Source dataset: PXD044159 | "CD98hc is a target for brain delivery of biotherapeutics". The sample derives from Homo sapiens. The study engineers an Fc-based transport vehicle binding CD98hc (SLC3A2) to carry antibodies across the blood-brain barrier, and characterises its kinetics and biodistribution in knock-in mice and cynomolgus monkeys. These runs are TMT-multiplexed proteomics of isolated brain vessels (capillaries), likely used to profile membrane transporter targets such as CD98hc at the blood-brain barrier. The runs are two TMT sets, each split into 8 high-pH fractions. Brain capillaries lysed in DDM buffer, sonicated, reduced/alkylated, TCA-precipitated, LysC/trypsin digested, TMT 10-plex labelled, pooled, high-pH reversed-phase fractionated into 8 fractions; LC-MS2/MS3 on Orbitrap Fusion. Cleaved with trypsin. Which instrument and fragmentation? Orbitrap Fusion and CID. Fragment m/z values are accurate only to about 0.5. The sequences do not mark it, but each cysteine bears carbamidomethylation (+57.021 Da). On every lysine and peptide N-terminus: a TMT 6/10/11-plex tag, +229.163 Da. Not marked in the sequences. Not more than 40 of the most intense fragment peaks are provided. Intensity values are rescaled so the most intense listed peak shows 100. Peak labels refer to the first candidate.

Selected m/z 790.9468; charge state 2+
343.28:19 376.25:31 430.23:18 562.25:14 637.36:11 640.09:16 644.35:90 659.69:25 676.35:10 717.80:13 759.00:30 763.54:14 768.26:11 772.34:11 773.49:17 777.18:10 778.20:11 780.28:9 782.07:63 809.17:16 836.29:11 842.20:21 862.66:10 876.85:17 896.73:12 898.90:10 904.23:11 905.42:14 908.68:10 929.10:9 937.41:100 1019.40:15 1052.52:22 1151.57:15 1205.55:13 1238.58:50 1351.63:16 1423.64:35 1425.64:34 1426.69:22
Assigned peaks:
y5: 937.41
b4: 644.35
precursor-H2O²⁺: 782.07
y8: 1238.58
y1: 376.25
y6: 1052.52
b1: 343.28
b2: 430.23
b5-H2O: 773.49
y7: 1151.57
b7: 1019.40
y2: 562.25
b6: 905.42
b8: 1205.55
y4-H2O: 772.34
y3: 676.35
Call: LSVDFNNWK
Probability: 99%
PTMs: only the fixed ones
Chemical formula: C68[13C]8H115N15[15N]2O19
Calculated mass: 1579.8764 Da
Intensity explained: 57%
Cleavages seen: 7 of 8
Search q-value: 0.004
Species: Homo sapiens
Neutral mass: 1579.879 Da
Termini: one end was not made by the enzyme
Stretches of unproven order: F5-N6